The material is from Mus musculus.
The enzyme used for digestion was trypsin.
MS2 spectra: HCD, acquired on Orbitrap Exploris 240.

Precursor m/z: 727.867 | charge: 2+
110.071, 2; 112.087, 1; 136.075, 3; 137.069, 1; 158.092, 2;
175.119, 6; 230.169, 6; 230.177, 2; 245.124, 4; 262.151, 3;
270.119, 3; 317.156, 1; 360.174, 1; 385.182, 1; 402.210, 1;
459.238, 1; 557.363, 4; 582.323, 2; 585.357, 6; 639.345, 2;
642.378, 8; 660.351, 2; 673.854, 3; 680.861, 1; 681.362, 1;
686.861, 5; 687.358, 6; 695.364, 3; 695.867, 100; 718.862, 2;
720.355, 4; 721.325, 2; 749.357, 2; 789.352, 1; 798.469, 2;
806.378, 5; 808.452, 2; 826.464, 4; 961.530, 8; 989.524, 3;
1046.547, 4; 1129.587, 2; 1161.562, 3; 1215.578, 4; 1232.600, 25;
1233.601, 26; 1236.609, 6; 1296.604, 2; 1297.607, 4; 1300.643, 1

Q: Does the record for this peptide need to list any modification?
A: Yes. What should be reported: acetylation on the N-terminus, a TMT 6/10/11-plex tag on K3 and oxidation on M9.

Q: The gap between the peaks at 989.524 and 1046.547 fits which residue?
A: A difference of 57.023 is observed; it matches glycine (G), residue mass 57.021.

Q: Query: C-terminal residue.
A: Arginine (R).

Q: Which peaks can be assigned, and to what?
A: 112.087 (imm R-NH3), 136.075 (imm Y), 158.092 (y1-NH3), 175.119 (y1), 230.169 (tag ion), 245.124 (y2-NH3), 262.151 (y2), 402.210 (y4-CH4SO), 557.363 (a3), 585.357 (b3), 642.378 (b4), 695.867 (parent-CH4SO++), 718.862 (parent-H2O++), 749.357 (y7-CH4SO), 798.469 (a6), 806.378 (y8-CH4SO), 808.452 (b6-H2O), 826.464 (b6), 961.530 (a7), 989.524 (b7), 1046.547 (b8), 1129.587 (b9-CH4SO)

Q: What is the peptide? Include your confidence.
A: (ac)-ANK(tmt)GPSYGM(ox)SR (confident)